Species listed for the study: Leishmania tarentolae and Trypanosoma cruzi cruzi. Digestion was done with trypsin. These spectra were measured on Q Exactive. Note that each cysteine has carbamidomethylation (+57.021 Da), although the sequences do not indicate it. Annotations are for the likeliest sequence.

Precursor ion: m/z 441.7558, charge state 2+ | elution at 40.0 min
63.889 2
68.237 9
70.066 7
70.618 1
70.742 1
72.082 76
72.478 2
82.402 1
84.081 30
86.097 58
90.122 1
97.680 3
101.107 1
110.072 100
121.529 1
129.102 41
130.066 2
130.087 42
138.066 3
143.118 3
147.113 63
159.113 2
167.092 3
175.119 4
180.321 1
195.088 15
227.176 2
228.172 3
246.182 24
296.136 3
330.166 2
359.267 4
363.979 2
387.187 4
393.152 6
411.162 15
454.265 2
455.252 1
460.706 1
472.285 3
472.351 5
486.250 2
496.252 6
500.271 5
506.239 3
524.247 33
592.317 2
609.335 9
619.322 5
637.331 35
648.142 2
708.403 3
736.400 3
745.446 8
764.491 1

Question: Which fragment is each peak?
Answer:
Imm-V 72.082
Imm-K-NH3 84.081
Imm-L/I 86.097
Imm-K 101.107
Imm-H 110.072
y1-H2O 129.102
y1-NH3 130.087
y1 147.113
a2 167.092
b2 195.088
int LL 227.176
y2-H2O 228.172
y2 246.182
b3 296.136
int TDL 330.166
y3 359.267
int GTDL 387.187
b4-H2O 393.152
b4 411.162
y4 472.351
a5 496.252
b5-H2O 506.239
b5 524.247
a6 609.335
b6-H2O 619.322
b6 637.331
a7 708.403
b7 736.400
y7 745.446

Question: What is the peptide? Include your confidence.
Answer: HGTDLLVK (prob. 99%)

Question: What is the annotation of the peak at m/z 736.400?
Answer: The annotation at m/z 736.400 is b7, which stands for the first 7 residues (HGTDLLV), charge 1+.

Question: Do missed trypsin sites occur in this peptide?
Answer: Missed sites: 0.

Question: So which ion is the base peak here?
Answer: For m/z 110.072, the assignment is Imm-H: the immonium ion of histidine.